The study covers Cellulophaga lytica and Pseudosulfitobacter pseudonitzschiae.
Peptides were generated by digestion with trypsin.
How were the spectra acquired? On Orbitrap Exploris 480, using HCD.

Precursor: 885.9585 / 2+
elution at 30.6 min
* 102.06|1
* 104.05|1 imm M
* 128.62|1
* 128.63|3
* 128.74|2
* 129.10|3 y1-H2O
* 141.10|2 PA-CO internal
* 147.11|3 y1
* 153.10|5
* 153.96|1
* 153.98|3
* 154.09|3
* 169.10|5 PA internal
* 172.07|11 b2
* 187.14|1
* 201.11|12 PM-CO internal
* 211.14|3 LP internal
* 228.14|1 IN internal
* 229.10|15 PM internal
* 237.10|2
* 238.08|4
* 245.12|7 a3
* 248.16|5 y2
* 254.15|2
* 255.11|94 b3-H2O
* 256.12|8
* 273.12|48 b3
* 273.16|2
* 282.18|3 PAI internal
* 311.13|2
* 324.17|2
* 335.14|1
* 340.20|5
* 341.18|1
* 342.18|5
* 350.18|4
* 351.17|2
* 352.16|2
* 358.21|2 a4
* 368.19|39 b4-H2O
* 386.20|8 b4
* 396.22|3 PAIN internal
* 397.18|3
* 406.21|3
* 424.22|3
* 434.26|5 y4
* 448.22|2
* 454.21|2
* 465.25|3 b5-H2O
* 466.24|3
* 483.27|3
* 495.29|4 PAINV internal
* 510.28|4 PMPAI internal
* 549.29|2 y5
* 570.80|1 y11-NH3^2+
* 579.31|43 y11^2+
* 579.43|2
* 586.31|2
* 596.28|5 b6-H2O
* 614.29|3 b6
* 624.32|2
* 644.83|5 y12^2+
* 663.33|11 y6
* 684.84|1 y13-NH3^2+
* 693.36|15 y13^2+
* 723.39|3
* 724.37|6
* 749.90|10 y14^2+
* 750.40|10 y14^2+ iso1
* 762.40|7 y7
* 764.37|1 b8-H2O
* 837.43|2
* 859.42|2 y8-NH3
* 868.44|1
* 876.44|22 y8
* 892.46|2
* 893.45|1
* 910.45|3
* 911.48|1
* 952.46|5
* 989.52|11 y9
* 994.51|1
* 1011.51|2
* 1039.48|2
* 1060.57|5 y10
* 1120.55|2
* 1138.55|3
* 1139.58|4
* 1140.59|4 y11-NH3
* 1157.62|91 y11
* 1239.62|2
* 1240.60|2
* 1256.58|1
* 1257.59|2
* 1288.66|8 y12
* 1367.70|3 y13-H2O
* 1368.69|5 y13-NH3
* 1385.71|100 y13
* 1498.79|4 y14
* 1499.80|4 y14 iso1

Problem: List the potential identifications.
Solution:
- NGTLPMPAINVNDSVTK 0.99